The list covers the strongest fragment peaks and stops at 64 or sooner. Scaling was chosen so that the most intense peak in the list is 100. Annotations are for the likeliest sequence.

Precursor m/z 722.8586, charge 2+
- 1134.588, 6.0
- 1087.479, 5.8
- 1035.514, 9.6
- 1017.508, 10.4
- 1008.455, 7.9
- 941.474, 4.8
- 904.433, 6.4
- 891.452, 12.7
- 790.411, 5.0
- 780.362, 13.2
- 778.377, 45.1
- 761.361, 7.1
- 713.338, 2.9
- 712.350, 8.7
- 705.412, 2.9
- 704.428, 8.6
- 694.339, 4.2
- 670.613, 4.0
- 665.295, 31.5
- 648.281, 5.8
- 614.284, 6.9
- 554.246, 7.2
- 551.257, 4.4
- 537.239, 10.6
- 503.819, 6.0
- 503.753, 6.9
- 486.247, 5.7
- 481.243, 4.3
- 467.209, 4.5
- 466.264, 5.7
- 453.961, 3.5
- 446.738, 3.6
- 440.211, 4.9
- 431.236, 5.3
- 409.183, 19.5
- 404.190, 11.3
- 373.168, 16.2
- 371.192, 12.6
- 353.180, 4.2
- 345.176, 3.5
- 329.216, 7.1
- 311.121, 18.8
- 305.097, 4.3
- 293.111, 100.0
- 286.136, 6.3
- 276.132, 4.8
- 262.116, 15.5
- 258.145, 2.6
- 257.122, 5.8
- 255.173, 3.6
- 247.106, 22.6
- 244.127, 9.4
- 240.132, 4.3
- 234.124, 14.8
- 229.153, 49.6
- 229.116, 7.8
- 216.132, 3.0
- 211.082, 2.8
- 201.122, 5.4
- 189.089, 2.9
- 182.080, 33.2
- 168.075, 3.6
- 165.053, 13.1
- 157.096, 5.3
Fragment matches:
int(GV)	157.096
y(1)	182.080
int(IS)	201.122
int(VE)	229.116
a(2)	234.124
int(ISG-H2O)	240.132
int(SGV)	244.127
int(QQ)	257.122
int(ISG)	258.145
b(2)	262.116
int(FQ)	276.132
int(GVE)	286.136
y(2)-H2O	293.111
y(2)	311.121
int(SGVE)	373.168
int(FQQ)	404.190
b(3)	409.183
y(4)	467.209
b(4)	537.239
int(FFQQ)	551.257
y(5)	554.246
b(5)-NH3	648.281
b(5)	665.295
b(6)-NH3	761.361
b(6)	778.377
y(8)-NH3	891.452
b(9)-H2O	1017.508
b(9)	1035.514
b(10)	1134.588
Peptide call: NFFQQIISGVEY, confident, 99%
Modifications: none
Calculated monoisotopic mass: 1443.7034 Da
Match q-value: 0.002
Termini: one end was not made by the enzyme
Residues the ladder does not order: N1-F2

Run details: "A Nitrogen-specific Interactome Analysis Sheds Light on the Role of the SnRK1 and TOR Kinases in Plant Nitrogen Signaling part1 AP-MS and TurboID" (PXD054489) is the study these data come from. The sample is from Arabidopsis thaliana. Sample details: strain: PSB-D cell culture; material: cell suspension culture cells. Digestion of the proteins employed trypsin. The instrument used was Q Exactive.